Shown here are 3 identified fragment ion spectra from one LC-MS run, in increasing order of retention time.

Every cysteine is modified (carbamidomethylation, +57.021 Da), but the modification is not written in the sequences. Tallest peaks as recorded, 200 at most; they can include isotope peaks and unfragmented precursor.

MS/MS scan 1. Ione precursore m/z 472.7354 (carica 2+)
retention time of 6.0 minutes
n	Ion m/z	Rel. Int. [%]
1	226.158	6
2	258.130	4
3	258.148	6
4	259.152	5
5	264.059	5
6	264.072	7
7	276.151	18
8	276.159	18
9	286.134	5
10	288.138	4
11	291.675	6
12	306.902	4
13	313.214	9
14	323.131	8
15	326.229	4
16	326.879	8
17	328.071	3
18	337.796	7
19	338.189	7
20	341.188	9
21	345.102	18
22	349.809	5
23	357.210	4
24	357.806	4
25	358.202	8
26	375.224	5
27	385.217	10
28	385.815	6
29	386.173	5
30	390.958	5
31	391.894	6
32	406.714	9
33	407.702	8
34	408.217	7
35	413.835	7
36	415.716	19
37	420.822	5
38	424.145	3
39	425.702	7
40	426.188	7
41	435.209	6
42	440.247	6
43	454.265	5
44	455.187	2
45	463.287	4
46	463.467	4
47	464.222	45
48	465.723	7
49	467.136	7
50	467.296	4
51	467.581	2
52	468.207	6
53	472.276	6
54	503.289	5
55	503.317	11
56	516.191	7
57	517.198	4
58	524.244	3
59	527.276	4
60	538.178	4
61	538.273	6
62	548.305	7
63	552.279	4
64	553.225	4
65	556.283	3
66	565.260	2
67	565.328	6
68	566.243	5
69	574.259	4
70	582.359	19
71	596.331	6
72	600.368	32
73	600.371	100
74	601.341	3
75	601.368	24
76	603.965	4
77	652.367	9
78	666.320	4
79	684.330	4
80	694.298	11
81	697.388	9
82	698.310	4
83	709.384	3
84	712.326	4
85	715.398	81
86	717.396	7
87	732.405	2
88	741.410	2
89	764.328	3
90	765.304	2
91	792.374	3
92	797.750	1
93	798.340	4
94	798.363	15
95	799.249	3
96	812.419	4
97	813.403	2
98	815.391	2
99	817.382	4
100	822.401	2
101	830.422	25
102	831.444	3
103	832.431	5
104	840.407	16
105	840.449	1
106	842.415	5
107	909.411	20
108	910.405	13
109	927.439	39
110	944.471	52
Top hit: NDDPKVEK
Confidence: 0.99
Other contenders: none
Bonds covered: 7 of 7
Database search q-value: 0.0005
Specificity: one end was not made by the enzyme
Fragment annotation: 276.159 y2, 375.224 y3, 503.317 y4, 600.371 y5, 715.398 y6, 358.202 y6 2+, 830.422 y7, 415.716 y7 2+, 345.102 b3, 798.363 b7, 258.148 y2-H2O, 357.210 y3-H2O, 582.359 y5-H2O, 697.388 y6-H2O, 812.419 y7-H2O, 813.403 y7-NH3, 406.714 y7-H2O 2+, 424.145 b4-H2O, 553.225 b5-NH3, 464.222 precursor-NH3 2+, 944.471 precursor, 440.247 internal DPKV, 454.265 internal PKVE

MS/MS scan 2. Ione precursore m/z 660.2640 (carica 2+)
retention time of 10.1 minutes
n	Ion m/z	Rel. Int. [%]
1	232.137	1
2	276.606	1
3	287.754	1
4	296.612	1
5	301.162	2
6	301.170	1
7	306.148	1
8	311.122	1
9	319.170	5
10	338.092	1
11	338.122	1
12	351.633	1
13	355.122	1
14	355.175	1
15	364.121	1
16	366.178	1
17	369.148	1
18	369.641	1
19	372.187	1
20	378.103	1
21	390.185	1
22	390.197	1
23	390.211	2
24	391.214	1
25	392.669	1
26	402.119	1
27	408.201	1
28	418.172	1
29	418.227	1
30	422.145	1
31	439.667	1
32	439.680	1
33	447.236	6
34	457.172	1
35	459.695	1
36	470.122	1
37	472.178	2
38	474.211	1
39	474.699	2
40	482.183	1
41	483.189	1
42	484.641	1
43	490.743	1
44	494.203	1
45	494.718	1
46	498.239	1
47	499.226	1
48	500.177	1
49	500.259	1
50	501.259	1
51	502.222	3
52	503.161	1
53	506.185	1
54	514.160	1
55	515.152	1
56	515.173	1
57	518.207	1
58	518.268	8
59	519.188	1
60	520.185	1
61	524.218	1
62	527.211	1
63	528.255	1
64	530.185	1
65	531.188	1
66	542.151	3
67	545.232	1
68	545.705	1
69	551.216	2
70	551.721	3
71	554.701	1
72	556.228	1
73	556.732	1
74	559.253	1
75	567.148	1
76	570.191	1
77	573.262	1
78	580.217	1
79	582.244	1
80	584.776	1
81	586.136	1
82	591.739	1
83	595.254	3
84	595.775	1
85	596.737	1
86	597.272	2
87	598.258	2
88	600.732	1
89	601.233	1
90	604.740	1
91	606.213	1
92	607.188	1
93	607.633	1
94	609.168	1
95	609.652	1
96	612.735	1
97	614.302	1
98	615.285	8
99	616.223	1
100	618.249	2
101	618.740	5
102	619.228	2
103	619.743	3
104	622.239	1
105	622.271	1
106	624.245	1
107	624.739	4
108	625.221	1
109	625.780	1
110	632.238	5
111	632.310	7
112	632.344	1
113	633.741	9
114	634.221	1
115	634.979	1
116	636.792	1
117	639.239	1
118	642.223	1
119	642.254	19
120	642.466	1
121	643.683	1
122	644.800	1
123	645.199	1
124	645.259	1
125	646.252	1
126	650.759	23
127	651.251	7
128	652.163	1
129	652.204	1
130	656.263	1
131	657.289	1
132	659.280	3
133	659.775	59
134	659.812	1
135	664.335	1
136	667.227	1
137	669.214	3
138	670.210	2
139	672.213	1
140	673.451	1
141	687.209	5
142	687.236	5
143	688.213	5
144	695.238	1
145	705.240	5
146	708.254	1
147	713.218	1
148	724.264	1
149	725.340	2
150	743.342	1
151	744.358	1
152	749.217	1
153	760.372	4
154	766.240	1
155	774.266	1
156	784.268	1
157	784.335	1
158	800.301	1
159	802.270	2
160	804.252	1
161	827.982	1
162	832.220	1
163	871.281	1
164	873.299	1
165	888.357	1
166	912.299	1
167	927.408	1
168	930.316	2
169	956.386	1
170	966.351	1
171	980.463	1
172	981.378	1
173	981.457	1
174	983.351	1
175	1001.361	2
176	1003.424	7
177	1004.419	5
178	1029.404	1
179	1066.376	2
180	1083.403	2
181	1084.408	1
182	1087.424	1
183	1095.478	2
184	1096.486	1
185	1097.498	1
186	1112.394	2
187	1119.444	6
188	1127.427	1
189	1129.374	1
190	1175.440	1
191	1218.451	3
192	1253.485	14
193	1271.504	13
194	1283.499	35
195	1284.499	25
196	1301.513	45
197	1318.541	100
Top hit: EADGYQNAGASGR, carrying an aluminium ion in place of three protons (+23.958 Da) at an undetermined site
Confidence: 0.90
Other contenders: none
Fragment annotation: 319.170 y3, 390.211 y4, 447.236 y5, 518.268 y6, 632.310 y7, 760.372 y8, 980.463 y10, 1119.444 y11, 802.270 b7, 873.299 b8, 930.316 b9, 1001.361 b10, 301.162 y3-H2O, 500.259 y6-H2O, 614.302 y7-H2O, 615.285 y7-NH3, 743.342 y8-NH3, 551.216 y11-H2O 2+, 551.721 y11-NH3 2+, 542.151 b5-H2O, 912.299 b9-H2O, 983.351 b10-H2O, 774.266 a7, 651.251 precursor-H2O 2+, 501.259 y6-H2O M+1

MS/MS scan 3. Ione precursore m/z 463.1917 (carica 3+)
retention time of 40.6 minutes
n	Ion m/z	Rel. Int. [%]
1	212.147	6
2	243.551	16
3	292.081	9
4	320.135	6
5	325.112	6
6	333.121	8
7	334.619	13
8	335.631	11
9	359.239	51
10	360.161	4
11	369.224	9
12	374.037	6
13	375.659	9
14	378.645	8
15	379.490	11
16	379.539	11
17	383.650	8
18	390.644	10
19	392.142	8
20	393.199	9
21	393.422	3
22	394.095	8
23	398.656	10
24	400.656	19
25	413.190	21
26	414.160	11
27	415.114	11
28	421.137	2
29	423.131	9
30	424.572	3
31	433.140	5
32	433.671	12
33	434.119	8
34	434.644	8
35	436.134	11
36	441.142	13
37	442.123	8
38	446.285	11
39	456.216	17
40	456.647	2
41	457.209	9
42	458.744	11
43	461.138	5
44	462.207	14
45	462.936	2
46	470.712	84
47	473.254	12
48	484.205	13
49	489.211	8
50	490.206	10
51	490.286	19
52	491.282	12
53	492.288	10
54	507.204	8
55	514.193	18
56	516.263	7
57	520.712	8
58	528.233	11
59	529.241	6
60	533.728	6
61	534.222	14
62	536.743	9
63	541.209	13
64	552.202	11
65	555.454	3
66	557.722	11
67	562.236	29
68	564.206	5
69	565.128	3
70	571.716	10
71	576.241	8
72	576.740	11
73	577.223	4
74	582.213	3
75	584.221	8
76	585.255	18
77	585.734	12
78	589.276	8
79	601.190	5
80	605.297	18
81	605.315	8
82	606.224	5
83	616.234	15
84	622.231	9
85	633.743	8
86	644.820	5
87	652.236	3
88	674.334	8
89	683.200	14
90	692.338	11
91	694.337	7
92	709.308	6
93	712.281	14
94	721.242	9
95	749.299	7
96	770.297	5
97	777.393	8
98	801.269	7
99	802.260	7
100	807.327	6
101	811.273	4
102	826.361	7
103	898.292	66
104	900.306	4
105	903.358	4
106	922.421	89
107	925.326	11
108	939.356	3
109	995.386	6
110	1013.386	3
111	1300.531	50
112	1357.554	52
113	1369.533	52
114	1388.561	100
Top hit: SMNDPLSDMIAR with a calcium ion in place of two protons (+37.947 Da); the site is not settled
Confidence: 0.90
Other contenders: none
Fragment annotation: 359.239 y3, 490.286 y4, 605.315 y5, 692.338 y6, 528.233 y9 2+, 585.255 y10 2+, 1300.531 y11, 333.121 b3, 898.292 b8, 473.254 y4-NH3, 674.334 y6-H2O, 576.241 y10-H2O 2+, 576.740 y10-NH3 2+, 565.128 b5-H2O

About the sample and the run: Sample: Caulobacter vibrioides NA1000. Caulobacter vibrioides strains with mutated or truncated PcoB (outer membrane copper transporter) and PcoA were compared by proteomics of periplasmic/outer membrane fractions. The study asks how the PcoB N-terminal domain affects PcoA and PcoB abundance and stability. The sample: strain: NA1000; medium: PYE. Digestion protease: trypsin. For these measurements the instrument was timsTOF Pro.